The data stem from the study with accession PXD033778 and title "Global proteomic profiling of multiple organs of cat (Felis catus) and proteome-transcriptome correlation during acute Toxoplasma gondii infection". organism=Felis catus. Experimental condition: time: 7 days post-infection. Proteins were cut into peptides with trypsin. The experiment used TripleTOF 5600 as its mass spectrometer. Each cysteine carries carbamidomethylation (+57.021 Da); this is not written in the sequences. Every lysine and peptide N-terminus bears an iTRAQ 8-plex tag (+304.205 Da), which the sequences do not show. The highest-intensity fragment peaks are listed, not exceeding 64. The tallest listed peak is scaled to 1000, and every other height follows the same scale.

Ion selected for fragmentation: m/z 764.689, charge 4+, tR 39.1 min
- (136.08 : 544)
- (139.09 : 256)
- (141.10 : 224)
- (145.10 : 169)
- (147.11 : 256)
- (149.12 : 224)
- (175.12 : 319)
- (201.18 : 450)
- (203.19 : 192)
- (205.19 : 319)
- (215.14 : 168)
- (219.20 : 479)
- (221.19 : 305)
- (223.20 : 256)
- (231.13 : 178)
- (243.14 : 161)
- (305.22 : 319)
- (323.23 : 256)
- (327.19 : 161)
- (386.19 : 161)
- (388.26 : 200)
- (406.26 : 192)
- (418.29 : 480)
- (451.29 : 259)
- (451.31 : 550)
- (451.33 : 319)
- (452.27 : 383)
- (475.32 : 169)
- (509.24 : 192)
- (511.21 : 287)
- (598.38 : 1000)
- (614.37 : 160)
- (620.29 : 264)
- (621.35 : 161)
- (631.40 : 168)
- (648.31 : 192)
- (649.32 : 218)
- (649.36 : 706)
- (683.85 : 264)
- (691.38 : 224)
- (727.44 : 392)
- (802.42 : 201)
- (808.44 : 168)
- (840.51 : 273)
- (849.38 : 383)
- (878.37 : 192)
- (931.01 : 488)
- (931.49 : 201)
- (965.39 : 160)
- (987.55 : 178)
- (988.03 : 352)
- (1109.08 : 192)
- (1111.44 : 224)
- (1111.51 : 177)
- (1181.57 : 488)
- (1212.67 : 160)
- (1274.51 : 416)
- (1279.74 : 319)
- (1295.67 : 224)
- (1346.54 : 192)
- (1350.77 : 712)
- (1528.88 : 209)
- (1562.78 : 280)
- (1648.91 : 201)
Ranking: {"TQDPTKAPNSPDILEIEFK": "good, 90%"}
PTMs: only the fixed ones | Calculated monoisotopic mass: 3054.7005 Da | Explained intensity: 30% | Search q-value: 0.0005 | Species: Felis catus | Measured neutral mass: 3054.727 Da | Residues the ladder does not order: Q2-D3, P4-K6, P8-S10, P11-D12, L14-E15
Annotation:
- (136.08 : 544) unknown
- (139.09 : 256) unknown
- (141.10 : 224) unknown
- (145.10 : 169) unknown
- (147.11 : 256) unknown
- (149.12 : 224) unknown
- (175.12 : 319) unknown
- (201.18 : 450) unknown
- (203.19 : 192) unknown
- (205.19 : 319) unknown
- (215.14 : 168) unknown
- (219.20 : 479) unknown
- (221.19 : 305) unknown
- (223.20 : 256) unknown
- (231.13 : 178) unknown
- (243.14 : 161) unknown
- (305.22 : 319) unknown
- (323.23 : 256) unknown
- (327.19 : 161) unknown
- (386.19 : 161) unknown
- (388.26 : 200) unknown
- (406.26 : 192) b1
- (418.29 : 480) unknown
- (451.29 : 259) unknown
- (451.31 : 550) y1
- (451.33 : 319) unknown
- (452.27 : 383) unknown
- (475.32 : 169) unknown
- (509.24 : 192) unknown
- (511.21 : 287) internal PNSPD
- (598.38 : 1000) y2
- (614.37 : 160) unknown
- (620.29 : 264) unknown
- (621.35 : 161) a3
- (631.40 : 168) internal PTK
- (648.31 : 192) unknown
- (649.32 : 218) unknown
- (649.36 : 706) b3
- (683.85 : 264) unknown
- (691.38 : 224) unknown
- (727.44 : 392) y3
- (802.42 : 201) unknown
- (808.44 : 168) unknown
- (840.51 : 273) y4
- (849.38 : 383) unknown
- (878.37 : 192) unknown
- (931.01 : 488) b12++
- (931.49 : 201) unknown
- (965.39 : 160) unknown
- (987.55 : 178) b13++
- (988.03 : 352) unknown
- (1109.08 : 192) unknown
- (1111.44 : 224) unknown
- (1111.51 : 177) unknown
- (1181.57 : 488) unknown
- (1212.67 : 160) unknown
- (1274.51 : 416) unknown
- (1279.74 : 319) b6
- (1295.67 : 224) unknown
- (1346.54 : 192) unknown
- (1350.77 : 712) b7
- (1528.88 : 209) unknown
- (1562.78 : 280) unknown
- (1648.91 : 201) b10